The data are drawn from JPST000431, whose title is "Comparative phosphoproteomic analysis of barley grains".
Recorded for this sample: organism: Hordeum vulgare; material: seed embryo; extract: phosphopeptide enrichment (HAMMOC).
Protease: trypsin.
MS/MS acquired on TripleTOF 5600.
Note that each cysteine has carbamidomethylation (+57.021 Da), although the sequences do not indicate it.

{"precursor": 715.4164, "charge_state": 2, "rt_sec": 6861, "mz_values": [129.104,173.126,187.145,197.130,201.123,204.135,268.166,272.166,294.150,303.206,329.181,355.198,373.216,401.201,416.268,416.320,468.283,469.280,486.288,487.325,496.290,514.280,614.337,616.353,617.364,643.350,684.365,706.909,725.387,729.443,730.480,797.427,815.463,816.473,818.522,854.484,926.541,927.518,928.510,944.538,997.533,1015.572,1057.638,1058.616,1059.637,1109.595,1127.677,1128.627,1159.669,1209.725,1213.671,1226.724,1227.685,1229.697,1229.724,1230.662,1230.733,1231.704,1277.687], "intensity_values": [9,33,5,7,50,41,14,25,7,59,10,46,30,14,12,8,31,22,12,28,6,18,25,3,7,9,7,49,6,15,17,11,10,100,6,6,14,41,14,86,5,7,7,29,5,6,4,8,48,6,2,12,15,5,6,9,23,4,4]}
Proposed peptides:
#1 SLATLQSLEAIVGK | 99%
Calculated monoisotopic mass: 1428.8188 Da
Precursor mass error: -0.4 ppm
Intensity explained: 62%
Bond coverage: 9 of 13
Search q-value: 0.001
Precursor neutral mass: 1428.818 Da
Termini: one end was not made by the enzyme
Stretches of unproven order: S1-L2, L8-E9, A10-I11, G13-K14
Labelled peaks: 204.135 -> y2 | 303.206 -> y3 | 487.325 -> y5 | 729.443 -> y7 | 816.473 -> y8 | 944.538 -> y9 | 1057.638 -> y10 | 1229.697 -> y12 | 201.123 -> b2 | 272.166 -> b3 | 486.288 -> b5 | 926.541 -> y9-H2O | 927.518 -> y9-NH3 | 355.198 -> b4-H2O | 468.283 -> b5-H2O | 684.365 -> b7-NH3 | 797.427 -> b8-NH3 | 997.533 -> b10-NH3 | 173.126 -> a2 | 706.909 -> precursor-NH3(2+) | 329.181 -> internal LQS | 401.201 -> internal SLEA